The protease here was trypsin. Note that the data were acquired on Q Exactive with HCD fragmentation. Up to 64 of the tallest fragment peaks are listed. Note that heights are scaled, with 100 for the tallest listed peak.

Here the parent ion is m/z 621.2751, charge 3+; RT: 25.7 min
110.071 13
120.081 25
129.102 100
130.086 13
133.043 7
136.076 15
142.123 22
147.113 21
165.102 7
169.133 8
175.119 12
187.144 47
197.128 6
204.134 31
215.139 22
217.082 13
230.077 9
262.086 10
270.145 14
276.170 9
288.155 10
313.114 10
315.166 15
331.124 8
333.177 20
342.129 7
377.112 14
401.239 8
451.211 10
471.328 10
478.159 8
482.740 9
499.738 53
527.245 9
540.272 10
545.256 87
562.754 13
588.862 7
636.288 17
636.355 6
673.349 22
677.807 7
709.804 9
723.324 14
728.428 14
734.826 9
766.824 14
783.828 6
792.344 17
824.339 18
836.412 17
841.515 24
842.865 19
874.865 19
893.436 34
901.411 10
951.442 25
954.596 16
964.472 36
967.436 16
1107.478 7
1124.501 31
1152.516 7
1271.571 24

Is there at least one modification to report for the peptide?
Yes, the peptide is modified: oxidation on M5 and carbamidomethylation on C7.

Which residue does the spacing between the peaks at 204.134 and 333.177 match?
Spacing 129.043 -> glutamate (E), residue mass 129.043.

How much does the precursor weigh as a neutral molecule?
The expression (m/z − 1.00728) × 3 evaluates to 1860.803 Da.

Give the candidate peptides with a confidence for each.
1. ITDNM[Oxidation]FC[Carbamidomethyl]AGYKPDEGK, 99%

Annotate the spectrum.
120.081 = imm(F), 129.102 = y1-H2O, 130.086 = y1-NH3, 133.043 = imm(C(cam)), 136.076 = imm(Y), 147.113 = y1, 187.144 = a2, 197.128 = b2-H2O, 204.134 = y2, 215.139 = b2, 217.082 = internal TD, 230.077 = internal DN, 262.086 = internal NM[Oxidation], 313.114 = internal TDN-H2O, 315.166 = y3-H2O, 331.124 = internal TDN, 333.177 = y3, 342.129 = internal PDE, 377.112 = internal DNM[Oxidation], 478.159 = internal TDNM[Oxidation], 482.740 = y9^2, 527.245 = y5-H2O, 545.256 = y5, 562.754 = y10^2, 636.288 = y11^2, 673.349 = y6, 677.807 = y12-CH4SO^2, 709.804 = y12^2, 734.826 = y13-CH4SO^2, 766.824 = y13^2, 792.344 = y14-CH4SO^2, 824.339 = y14^2, 836.412 = y7, 842.865 = y15-CH4SO^2, 874.865 = y15^2, 893.436 = y8, 964.472 = y9, 1107.478 = y10-NH3, 1124.501 = y10, 1271.571 = y11